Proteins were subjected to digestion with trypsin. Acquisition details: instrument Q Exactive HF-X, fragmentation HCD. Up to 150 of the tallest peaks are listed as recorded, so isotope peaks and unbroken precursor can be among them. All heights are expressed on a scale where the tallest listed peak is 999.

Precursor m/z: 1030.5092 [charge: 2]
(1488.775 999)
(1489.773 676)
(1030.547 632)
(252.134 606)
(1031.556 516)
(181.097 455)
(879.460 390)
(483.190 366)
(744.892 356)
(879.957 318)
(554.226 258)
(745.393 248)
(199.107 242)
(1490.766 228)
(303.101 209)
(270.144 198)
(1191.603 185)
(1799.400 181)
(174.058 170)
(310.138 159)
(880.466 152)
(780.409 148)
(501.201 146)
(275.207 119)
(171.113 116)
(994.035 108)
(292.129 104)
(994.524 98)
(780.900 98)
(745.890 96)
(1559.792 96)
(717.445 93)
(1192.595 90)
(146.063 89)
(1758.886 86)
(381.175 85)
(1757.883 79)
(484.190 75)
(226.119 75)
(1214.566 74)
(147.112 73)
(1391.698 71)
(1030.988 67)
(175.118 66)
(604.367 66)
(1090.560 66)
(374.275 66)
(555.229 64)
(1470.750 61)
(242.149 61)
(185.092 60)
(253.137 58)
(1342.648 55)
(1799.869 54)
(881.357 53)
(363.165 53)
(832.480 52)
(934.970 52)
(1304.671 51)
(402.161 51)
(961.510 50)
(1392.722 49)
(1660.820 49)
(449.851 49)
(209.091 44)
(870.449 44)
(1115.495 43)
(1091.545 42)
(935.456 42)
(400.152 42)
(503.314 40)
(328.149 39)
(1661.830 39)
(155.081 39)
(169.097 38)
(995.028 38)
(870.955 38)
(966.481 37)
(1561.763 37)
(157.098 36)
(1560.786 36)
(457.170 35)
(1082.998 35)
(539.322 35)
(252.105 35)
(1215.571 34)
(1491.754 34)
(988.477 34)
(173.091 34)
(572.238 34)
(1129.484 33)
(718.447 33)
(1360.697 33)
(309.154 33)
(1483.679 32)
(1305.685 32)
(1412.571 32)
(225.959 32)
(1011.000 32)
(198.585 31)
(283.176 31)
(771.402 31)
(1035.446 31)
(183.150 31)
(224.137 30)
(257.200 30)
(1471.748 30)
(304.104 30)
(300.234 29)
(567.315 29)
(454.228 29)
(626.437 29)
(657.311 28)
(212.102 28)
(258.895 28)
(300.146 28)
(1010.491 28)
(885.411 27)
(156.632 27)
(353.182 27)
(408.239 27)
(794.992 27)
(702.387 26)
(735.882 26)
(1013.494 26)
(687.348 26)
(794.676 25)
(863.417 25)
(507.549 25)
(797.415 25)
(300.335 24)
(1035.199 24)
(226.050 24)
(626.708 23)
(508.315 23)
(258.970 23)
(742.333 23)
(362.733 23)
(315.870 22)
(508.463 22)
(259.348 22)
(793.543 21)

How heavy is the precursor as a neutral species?
Using (m/z − 1.00728) × 2, the mass is 2059.004 Da.

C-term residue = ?
Lysine, i.e. K.

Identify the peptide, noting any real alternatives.
[Acetyl]-MEPTAPSLTEEDLTEVKK
Confidence: 99%

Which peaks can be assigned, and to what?
y1 +K at 147.112 | y2 +K at 275.207 | y3 +V at 374.275 | y4 +E at 503.314 | y5 +T at 604.367 | y6 +L at 717.445 | y7 +D at 832.480 | y8 +E at 961.510 | y9 +E at 1090.560 | y10 +T at 1191.603 | y11 +L at 1304.671 | y13 +PS at 1488.775 | y13++ at 744.892 | y14 +A at 1559.792 | y14++ at 780.409 | y16++ +PT at 879.460 | b1 +[Acetyl]-M at 174.058 | b2 +E at 303.101 | b3 +P at 400.152 | b4 +T at 501.201 | b5 +A at 572.238 | y12-H2O++ at 687.348 | y13-H2O at 1470.750 | y13-H2O++ at 735.882 | y14-H2O++ at 771.402 | y16-H2O++ at 870.449 | y17-H2O++ at 934.970 | y17-NH3++ at 935.456 | b4-H2O at 483.190 | b5-H2O at 554.226 | a1 at 146.063 | TA-H2O internal at 155.081 | PS-CO internal at 157.098 | AP internal at 169.097 | PT-CO internal at 171.113 | TA internal at 173.091 | PT-H2O internal at 181.097 | PS internal at 185.092 | PT internal at 199.107 | PTA-H2O internal at 252.134 | PTA internal at 270.144 | EPT-H2O internal at 310.138 | EPT internal at 328.149 | PTAPS internal at 454.228 | PTAPSL internal at 567.315 | PSLTEE internal at 657.311 | PTA-H2O internal iso1 at 253.137 | b2 iso1 at 304.104 | b4-H2O iso1 at 484.190 | b5-H2O iso1 at 555.229 | y6 iso1 at 718.447 | y13++ iso1 at 745.393 | y13++ iso2 at 745.890 | y16-H2O++ iso1 at 870.955 | y16++ iso1 at 879.957 | y16++ iso2 at 880.466 | y13-H2O iso1 at 1471.748 | y13 iso1 at 1489.773 | y13 iso2 at 1490.766 | y14 iso1 at 1560.786

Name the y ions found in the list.
y1, y2, y3, y4, y5, y6, y7, y8, y9, y10, y11, y13, y14 and y16.

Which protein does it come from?
B-cell lymphoma/leukemia 10 (BCL10, O95999), residues 1 to 18.

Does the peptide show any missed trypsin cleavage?
n = 1; after K17.

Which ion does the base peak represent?
The peak at m/z 1488.775 belongs to y13, i.e. the last 13 residues (PSLTEEDLTEVKK), charge 1+.